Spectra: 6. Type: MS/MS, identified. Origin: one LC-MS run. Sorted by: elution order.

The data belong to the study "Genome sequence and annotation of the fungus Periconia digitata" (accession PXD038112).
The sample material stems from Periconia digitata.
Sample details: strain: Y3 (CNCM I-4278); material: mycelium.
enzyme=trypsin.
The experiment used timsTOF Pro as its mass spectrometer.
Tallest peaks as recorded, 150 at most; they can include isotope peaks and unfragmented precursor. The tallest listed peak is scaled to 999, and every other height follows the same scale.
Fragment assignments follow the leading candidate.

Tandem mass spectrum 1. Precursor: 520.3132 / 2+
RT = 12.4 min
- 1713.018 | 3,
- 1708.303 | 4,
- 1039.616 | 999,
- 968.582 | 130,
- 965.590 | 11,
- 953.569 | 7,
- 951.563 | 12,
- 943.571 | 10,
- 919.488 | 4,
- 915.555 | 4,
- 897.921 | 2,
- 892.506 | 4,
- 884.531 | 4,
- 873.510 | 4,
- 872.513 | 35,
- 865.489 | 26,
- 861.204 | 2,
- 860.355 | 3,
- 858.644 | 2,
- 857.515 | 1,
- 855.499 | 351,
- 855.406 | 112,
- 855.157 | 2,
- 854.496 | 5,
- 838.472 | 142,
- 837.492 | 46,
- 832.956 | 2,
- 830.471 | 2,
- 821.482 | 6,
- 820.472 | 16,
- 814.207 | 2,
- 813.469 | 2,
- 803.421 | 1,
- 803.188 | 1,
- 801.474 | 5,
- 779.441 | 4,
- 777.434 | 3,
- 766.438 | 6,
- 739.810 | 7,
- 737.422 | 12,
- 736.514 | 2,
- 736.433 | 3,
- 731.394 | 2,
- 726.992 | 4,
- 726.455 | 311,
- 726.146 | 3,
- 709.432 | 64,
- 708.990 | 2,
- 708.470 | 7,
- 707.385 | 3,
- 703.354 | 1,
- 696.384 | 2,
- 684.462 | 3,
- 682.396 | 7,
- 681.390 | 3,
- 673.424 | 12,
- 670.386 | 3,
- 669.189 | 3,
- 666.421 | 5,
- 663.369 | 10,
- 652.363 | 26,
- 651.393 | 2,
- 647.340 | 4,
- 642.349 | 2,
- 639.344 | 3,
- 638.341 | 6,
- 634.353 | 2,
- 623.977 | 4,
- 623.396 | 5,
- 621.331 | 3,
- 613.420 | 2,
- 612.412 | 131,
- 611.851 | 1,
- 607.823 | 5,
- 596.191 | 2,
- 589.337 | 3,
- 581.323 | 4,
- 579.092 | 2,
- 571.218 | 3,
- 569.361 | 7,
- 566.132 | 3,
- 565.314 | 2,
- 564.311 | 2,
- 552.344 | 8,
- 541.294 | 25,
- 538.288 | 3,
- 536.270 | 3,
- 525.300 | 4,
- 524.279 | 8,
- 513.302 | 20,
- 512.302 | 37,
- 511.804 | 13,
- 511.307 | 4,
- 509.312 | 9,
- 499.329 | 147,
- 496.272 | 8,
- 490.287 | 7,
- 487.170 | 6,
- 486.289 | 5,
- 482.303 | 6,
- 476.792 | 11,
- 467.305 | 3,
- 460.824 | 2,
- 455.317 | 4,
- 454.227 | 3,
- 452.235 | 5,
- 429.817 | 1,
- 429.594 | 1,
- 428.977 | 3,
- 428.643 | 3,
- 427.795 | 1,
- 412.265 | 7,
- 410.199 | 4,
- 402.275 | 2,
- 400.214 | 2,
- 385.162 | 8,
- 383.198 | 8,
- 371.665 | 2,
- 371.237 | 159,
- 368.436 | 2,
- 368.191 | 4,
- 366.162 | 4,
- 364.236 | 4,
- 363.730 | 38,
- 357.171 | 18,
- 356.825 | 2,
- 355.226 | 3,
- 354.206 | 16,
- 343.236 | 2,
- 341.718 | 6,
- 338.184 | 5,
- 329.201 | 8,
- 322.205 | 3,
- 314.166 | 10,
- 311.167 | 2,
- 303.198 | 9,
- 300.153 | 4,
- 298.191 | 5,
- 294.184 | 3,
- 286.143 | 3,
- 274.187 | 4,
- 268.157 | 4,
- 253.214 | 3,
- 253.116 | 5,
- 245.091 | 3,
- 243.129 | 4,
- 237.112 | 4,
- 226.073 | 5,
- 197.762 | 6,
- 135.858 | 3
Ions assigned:
| m/z | ion |
|---|---|
| 274.187 | y2 |
| 314.166 | b3 |
| 354.206 | y3-NH3 |
| 357.171 | internal-LEN |
| 363.730 | y6²⁺ |
| 371.237 | y3 |
| 410.199 | b4-H2O |
| 482.303 | y4-NH3 |
| 499.329 | y4 |
| 511.307 | precursor-H2O²⁺ |
| 511.804 | precursor-NH3²⁺ |
| 513.302 | a5 |
| 541.294 | b5 |
| 612.412 | y5 |
| 613.420 | y5 isotope |
| 652.363 | b6-NH3 |
| 709.432 | y6-NH3 |
| 726.455 | y6 |
| 766.438 | b7 |
| 837.492 | y7-H2O |
| 838.472 | y7-NH3 |
| 855.499 | y7 |
| 951.563 | y8-NH3 |
| 968.582 | y8 |
| 1039.616 | precursor |
Interpretation: ALENLKPVR
Assignment confidence: very high

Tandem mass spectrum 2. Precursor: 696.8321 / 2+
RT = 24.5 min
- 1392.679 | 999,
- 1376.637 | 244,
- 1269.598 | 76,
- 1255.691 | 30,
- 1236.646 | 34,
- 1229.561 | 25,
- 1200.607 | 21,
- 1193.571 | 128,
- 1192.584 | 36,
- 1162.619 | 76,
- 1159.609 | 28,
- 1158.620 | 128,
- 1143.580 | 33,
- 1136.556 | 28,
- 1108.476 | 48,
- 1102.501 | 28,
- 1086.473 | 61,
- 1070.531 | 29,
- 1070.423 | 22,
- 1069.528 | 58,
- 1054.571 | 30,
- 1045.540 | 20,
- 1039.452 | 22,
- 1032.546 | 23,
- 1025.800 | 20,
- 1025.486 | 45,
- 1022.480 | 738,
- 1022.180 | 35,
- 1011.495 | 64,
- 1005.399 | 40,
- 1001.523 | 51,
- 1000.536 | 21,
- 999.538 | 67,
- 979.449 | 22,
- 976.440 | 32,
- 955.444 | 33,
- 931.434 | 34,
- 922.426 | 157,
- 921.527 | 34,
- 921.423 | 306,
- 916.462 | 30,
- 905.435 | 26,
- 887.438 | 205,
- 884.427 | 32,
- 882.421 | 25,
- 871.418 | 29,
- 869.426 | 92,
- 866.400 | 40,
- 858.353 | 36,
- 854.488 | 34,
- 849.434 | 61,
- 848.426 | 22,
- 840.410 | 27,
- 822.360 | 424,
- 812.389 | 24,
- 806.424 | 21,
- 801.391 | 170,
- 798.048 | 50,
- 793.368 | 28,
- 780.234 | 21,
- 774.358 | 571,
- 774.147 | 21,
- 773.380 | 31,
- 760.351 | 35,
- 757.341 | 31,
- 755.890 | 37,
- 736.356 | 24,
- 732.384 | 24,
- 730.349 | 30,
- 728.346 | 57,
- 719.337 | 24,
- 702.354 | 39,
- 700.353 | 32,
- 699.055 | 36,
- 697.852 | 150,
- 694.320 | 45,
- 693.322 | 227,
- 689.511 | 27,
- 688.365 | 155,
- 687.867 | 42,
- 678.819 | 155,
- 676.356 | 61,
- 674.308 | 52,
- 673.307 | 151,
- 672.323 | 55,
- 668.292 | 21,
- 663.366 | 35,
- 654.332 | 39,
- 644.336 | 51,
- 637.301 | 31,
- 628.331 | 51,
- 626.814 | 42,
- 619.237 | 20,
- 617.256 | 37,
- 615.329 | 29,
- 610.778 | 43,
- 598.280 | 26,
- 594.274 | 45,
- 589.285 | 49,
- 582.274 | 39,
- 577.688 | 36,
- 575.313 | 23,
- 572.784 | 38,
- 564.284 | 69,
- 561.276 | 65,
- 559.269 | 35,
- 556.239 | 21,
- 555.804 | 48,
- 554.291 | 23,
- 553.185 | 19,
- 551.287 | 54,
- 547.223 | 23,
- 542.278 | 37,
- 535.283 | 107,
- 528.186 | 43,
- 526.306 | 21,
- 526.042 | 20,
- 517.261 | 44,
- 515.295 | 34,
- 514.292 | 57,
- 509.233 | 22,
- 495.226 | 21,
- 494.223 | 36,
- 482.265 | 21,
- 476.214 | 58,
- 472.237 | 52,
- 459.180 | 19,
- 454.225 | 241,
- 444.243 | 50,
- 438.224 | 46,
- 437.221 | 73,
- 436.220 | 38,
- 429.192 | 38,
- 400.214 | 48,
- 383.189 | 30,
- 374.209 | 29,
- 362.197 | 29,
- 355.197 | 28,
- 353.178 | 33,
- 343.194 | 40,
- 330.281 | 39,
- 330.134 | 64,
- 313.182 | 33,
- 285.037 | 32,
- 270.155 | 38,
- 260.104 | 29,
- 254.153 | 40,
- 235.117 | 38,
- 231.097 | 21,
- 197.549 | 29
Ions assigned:
| m/z | ion |
|---|---|
| 343.194 | internal-AGLT |
| 353.178 | b4-H2O |
| 362.197 | y4 |
| 444.243 | a5 |
| 454.225 | b5-H2O |
| 472.237 | b5 |
| 476.214 | y5-NH3 |
| 559.269 | y11-H2O²⁺ |
| 564.284 | y6 |
| 693.322 | y7 |
| 694.320 | y7 isotope |
| 700.353 | b7 |
| 822.360 | y8 |
| 882.421 | b9-H2O |
| 921.423 | y9 |
| 922.426 | y9 isotope |
| 1022.480 | y10 |
| 1102.501 | b11 |
| 1192.584 | y12 |
Interpretation: EAGLTVEEAMASGK
Assignment confidence: very high

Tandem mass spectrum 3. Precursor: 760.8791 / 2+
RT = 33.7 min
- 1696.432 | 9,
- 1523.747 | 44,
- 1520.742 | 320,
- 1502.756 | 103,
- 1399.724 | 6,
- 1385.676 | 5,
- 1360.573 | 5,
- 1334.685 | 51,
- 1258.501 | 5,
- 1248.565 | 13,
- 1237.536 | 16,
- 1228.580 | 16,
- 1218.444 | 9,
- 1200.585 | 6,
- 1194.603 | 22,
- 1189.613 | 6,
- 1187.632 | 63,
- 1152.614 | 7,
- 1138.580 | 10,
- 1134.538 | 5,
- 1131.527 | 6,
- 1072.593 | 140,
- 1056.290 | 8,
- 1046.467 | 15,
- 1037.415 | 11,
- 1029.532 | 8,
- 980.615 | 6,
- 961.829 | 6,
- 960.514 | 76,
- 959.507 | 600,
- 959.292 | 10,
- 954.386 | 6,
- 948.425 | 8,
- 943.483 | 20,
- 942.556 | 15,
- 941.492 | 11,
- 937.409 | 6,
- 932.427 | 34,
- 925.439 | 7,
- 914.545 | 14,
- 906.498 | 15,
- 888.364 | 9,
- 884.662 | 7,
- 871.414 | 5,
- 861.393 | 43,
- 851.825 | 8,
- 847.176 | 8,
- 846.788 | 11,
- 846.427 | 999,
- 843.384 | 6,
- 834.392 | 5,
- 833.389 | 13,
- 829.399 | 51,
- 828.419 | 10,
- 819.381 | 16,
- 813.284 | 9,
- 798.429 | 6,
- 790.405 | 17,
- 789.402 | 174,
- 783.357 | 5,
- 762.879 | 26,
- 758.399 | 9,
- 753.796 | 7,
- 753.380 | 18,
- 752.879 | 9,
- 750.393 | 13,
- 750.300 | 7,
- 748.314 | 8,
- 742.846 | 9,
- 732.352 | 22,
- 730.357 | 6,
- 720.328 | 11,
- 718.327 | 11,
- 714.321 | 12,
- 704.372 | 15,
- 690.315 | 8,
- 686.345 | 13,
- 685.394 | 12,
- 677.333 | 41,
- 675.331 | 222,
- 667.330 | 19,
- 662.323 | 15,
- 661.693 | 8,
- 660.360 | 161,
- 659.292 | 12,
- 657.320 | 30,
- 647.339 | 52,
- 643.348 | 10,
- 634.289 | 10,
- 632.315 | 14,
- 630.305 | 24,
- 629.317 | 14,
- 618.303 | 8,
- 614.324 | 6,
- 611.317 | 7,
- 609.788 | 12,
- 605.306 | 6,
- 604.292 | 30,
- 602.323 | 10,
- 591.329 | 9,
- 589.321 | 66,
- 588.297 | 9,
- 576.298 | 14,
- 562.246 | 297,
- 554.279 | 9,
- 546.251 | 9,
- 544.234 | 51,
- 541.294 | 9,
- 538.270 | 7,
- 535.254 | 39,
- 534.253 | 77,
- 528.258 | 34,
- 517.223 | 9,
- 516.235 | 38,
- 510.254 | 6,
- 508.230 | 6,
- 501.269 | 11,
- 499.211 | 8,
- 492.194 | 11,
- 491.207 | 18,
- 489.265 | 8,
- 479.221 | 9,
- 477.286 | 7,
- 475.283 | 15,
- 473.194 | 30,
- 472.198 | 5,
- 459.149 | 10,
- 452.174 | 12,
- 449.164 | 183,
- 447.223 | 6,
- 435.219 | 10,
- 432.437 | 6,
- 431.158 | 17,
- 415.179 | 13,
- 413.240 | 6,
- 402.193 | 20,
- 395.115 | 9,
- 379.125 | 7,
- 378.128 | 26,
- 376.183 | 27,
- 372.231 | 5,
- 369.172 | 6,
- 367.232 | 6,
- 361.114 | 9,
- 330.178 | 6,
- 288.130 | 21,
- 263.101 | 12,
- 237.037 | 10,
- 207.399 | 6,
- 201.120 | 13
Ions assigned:
| m/z | ion |
|---|---|
| 201.120 | internal-SL |
| 263.101 | internal-DF |
| 376.183 | internal-FDI |
| 378.128 | internal-DFD |
| 431.158 | b4-H2O |
| 449.164 | b4 |
| 475.283 | y4 |
| 489.265 | internal-FDIL |
| 491.207 | internal-DFDI |
| 534.253 | a5 |
| 535.254 | a5 isotope |
| 544.234 | b5-H2O |
| 562.246 | b5 |
| 589.321 | y5 |
| 647.339 | a6 |
| 657.320 | b6-H2O |
| 660.360 | y6 |
| 675.331 | b6 |
| 732.352 | b7 |
| 789.402 | y7 |
| 790.405 | y7 isotope |
| 828.419 | y8-H2O |
| 829.399 | y8-NH3 |
| 843.384 | b8-H2O |
| 846.427 | y8 |
| 861.393 | b8 |
| 932.427 | b9 |
| 941.492 | y9-H2O |
| 959.507 | y9 |
| 960.514 | y9 isotope |
| 1046.467 | b10 |
| 1072.593 | y10 |
| 1187.632 | y11 |
| 1228.580 | b12-H2O |
| 1334.685 | y12 |
| 1520.742 | precursor |
Interpretation: ADFDILGEANSLQK
Assignment confidence: very high

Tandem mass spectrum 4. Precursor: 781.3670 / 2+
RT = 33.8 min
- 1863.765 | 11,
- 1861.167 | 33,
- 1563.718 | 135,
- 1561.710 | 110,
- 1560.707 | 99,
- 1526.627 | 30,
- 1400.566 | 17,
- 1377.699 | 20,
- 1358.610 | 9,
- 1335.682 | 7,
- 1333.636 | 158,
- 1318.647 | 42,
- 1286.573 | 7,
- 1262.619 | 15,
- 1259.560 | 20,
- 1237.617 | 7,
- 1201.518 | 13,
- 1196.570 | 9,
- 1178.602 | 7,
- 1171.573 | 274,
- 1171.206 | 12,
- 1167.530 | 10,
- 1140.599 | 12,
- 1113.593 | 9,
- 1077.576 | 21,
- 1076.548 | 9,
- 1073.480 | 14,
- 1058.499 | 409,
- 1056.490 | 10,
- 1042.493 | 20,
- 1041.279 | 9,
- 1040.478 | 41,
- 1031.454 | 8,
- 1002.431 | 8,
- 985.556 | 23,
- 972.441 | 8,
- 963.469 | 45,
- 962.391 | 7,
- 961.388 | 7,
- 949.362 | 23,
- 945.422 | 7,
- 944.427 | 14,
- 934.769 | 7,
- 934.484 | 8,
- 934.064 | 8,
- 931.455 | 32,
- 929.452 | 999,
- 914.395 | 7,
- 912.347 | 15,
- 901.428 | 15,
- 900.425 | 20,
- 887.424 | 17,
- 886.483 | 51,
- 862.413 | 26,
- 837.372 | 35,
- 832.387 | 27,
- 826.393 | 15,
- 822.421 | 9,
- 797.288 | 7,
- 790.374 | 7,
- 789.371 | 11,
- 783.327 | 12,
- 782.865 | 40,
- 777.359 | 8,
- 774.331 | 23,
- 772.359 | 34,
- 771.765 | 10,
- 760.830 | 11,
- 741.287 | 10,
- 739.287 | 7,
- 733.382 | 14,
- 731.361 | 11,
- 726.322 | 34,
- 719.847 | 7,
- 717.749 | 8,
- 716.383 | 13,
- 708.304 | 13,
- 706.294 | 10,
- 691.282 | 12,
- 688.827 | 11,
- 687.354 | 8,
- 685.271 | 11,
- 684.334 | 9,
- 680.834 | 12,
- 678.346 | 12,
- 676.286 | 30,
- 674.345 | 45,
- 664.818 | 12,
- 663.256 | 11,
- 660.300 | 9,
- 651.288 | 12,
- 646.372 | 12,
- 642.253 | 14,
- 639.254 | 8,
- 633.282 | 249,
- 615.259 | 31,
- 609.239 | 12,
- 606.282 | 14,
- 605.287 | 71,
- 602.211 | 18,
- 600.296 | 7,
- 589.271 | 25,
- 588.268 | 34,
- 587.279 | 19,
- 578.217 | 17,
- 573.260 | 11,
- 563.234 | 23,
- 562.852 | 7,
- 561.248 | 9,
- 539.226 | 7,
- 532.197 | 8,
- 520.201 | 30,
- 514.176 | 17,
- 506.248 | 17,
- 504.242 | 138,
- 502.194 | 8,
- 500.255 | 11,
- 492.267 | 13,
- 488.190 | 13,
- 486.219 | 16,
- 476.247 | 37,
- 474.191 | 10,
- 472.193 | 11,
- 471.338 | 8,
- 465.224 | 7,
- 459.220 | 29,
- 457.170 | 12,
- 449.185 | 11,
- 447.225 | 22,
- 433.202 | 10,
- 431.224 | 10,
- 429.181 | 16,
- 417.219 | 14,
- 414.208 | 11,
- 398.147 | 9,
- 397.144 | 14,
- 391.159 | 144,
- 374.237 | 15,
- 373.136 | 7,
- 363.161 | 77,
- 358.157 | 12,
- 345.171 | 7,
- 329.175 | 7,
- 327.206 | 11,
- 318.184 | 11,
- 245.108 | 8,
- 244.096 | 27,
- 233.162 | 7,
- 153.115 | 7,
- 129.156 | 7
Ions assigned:
| m/z | ion |
|---|---|
| 244.096 | b3 |
| 374.237 | y4 |
| 391.159 | b4 |
| 465.224 | y9²⁺ |
| 476.247 | a5 |
| 504.242 | b5 |
| 605.287 | a6 |
| 633.282 | b6 |
| 772.359 | precursor-H2O²⁺ |
| 832.387 | y8 |
| 929.452 | y9 |
| 1040.478 | y10-H2O |
| 1058.499 | y10 |
| 1073.480 | b10 |
| 1171.573 | y11 |
| 1259.560 | b12 |
| 1318.647 | y12 |
| 1358.610 | b13 |
Interpretation: DAGFLEPDDIDAVGK
Assignment confidence: very high

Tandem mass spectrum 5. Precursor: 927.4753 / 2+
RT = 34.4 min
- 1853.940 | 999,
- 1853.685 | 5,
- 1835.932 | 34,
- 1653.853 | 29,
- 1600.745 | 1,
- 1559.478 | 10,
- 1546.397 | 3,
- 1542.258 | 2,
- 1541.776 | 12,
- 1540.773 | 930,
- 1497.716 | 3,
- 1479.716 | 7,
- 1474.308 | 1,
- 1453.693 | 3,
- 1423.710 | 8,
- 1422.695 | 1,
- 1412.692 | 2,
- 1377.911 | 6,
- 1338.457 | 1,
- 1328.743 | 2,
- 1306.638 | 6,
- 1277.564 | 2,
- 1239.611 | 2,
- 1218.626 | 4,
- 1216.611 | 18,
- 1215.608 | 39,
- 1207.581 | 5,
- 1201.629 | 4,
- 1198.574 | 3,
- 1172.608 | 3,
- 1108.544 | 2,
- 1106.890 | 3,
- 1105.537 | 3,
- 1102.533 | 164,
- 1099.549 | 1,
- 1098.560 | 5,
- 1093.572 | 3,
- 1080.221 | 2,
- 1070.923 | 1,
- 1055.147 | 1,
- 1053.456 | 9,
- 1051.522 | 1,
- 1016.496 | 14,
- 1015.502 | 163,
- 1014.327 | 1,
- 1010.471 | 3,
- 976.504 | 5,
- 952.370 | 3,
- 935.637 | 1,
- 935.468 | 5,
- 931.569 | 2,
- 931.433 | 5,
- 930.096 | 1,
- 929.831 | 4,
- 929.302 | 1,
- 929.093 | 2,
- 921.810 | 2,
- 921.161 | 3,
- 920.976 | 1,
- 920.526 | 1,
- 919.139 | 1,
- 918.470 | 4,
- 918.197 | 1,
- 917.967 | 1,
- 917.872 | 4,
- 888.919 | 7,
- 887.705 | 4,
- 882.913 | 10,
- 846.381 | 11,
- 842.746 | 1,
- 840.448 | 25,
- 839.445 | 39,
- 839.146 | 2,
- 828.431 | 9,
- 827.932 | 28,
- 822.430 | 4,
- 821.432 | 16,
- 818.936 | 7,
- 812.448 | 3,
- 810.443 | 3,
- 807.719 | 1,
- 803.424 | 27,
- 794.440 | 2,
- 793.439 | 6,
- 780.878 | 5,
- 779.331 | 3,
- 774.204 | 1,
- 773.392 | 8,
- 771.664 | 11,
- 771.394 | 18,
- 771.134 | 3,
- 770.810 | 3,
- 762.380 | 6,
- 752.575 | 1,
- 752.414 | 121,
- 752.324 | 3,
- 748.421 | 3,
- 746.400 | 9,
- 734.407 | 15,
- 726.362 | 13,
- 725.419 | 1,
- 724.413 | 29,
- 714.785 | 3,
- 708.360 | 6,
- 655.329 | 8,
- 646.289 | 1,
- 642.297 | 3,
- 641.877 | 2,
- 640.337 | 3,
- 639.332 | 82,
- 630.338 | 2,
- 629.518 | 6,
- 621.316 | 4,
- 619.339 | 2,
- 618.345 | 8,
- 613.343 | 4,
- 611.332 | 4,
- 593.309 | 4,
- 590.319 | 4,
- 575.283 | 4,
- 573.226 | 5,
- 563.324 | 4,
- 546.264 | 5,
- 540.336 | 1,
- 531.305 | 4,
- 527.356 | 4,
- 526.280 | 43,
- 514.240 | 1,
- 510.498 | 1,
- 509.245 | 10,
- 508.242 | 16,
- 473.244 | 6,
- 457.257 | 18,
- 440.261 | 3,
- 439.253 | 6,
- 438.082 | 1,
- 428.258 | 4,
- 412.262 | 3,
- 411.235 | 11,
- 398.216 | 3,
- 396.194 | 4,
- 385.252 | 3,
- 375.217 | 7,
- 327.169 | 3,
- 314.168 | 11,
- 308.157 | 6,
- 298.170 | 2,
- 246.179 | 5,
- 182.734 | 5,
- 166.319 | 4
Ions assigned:
| m/z | ion |
|---|---|
| 246.179 | y2 |
| 314.168 | b3 |
| 375.217 | y3 |
| 439.253 | internal-IPDL |
| 508.242 | b5-H2O |
| 509.245 | b5-H2O isotope |
| 526.280 | internal-PDLLS |
| 531.305 | y5 |
| 611.332 | a6 |
| 618.345 | y6 |
| 621.316 | b6-H2O |
| 639.332 | b6 |
| 640.337 | b6 isotope |
| 734.407 | b7-H2O |
| 746.400 | y8 |
| 752.414 | b7 |
| 762.380 | y16-NH3²⁺ |
| 803.424 | y9 |
| 821.432 | b8-H2O |
| 822.430 | b8-H2O isotope |
| 839.445 | b8 |
| 840.448 | b8 isotope |
| 918.470 | precursor-H2O²⁺ |
| 1015.502 | y11 |
| 1051.522 | b10 |
| 1102.533 | y12 |
| 1108.544 | b11 |
| 1198.574 | y13-NH3 |
| 1215.608 | y13 |
| 1216.611 | y13 isotope |
| 1422.695 | b15 |
| 1479.716 | b16 |
| 1540.773 | y16 |
| 1541.776 | y16 isotope |
| 1653.853 | y17 |
| 1853.940 | precursor |
Interpretation: EAIPDLLSPDGGASVGEVK
Assignment confidence: high

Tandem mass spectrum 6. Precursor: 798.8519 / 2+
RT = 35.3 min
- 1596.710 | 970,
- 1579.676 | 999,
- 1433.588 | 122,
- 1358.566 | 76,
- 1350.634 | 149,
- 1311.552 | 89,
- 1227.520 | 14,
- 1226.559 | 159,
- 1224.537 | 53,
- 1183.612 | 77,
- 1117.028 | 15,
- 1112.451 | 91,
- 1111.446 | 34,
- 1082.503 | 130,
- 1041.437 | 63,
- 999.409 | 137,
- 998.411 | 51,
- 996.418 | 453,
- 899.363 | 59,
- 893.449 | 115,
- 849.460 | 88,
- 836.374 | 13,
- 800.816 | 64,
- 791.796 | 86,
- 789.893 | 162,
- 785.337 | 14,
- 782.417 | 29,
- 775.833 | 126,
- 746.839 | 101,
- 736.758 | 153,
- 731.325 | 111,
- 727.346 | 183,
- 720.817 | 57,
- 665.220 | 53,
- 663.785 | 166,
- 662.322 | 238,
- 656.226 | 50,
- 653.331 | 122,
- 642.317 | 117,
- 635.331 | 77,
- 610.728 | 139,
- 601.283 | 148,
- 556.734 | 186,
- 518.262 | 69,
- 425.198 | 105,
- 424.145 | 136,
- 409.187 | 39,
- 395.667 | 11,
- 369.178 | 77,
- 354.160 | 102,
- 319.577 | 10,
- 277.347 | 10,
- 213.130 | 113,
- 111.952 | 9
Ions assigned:
| m/z | ion |
|---|---|
| 409.187 | y3 |
| 601.283 | b5 |
| 785.337 | y6 |
| 899.363 | y7 |
| 996.418 | y8 |
| 1041.437 | b9 |
| 1111.446 | y9 |
| 1224.537 | y10 |
| 1311.552 | y11 |
| 1433.588 | b12-NH3 |
| 1596.710 | precursor |
Interpretation: WVSLDPNNDFMMK
Assignment confidence: high